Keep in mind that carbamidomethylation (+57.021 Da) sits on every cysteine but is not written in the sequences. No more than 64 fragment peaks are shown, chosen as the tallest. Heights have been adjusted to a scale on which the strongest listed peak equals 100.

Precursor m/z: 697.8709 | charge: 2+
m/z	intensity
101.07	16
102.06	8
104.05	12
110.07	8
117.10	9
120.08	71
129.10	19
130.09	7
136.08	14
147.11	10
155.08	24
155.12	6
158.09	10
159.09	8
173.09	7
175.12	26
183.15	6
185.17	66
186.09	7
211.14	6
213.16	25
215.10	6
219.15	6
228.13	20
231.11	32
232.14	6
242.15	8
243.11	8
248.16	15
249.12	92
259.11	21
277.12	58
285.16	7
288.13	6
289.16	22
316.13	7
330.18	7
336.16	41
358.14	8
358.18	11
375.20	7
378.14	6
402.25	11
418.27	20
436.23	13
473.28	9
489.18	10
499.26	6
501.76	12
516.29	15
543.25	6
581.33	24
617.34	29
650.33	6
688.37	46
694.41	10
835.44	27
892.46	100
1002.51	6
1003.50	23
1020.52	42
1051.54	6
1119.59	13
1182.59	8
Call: IVMDNQIYGLTK
Assignment confidence: probable, 95%
Elemental formula: C62H103N15O19S
Precursor mass error: -0.2 ppm
Matched intensity: 21%
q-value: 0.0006
Precursor neutral mass: 1393.727 Da
Residues whose order the peaks leave open: I1-V2, D4-Q6, G9-L10
Fragment matches: 147.11 is y1+, 248.16 is y2+, 418.27 is y4+, 581.33 is y5+, 694.41 is y6+, 1051.54 is y9+, 1182.59 is y10+, 213.16 is b2+, 129.10 is y1-H2O+, 130.09 is y1-NH3+, 185.17 is a2+, 101.07 is immonium Q, 104.05 is immonium M, 136.08 is immonium Y

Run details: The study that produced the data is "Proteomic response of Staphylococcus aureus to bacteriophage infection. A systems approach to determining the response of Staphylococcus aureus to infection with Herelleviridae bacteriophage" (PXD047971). The sample was obtained from Staphylococcus aureus. Conditions of this sample: strain: SA191REV (sequence type 239); material: cells; medium: LB. The digesting enzyme was trypsin. The instrument used was Q Exactive HF.